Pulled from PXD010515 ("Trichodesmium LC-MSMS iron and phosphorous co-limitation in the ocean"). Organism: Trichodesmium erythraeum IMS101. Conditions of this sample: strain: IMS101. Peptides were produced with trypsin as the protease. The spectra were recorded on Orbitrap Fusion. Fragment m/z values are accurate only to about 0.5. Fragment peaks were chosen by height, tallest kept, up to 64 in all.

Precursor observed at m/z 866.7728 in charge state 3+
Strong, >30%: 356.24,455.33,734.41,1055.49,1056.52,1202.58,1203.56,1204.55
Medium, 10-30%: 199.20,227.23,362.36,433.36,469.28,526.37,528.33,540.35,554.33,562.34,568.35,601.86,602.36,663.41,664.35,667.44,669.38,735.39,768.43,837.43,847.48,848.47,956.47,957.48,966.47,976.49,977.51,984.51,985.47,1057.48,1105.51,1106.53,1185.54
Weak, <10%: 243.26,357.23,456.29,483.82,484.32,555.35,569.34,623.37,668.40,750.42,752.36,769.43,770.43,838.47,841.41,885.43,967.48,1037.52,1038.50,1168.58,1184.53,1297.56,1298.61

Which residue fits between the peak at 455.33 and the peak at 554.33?
Spacing 99.00 -> valine (V), residue mass 99.07.

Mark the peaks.
y3 at 362.36, y4 at 433.36, y5 at 562.34, y6 at 663.41, y7 at 734.41, y8 at 847.48, y9 at 976.49, y10 at 1105.51, y11 at 1202.58, y11 2+ at 601.86, b4 at 455.33, b5 at 554.33, b6 at 667.44, b7 at 768.43, b9 at 984.51, b10 at 1055.49, b11 at 1168.58, b12 at 1297.56, b7-H2O at 750.42, b8-H2O at 837.43, b10-H2O at 1037.52, y18 2+ or b9-H2O at 966.47, b4 isotope at 456.29, b5 isotope at 555.35, y6 isotope at 664.35, b6 isotope at 668.40, y7 isotope at 735.39, b7 isotope at 769.43, b8-H2O isotope at 838.47, y8 isotope at 848.47, y9 isotope at 977.51, b9 isotope at 985.47, b10 isotope at 1056.52, y10 isotope at 1106.53, y11 isotope at 1203.56, b12 isotope at 1298.61

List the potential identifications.
  VPEEVITSEALEVPEELATEASQK	99%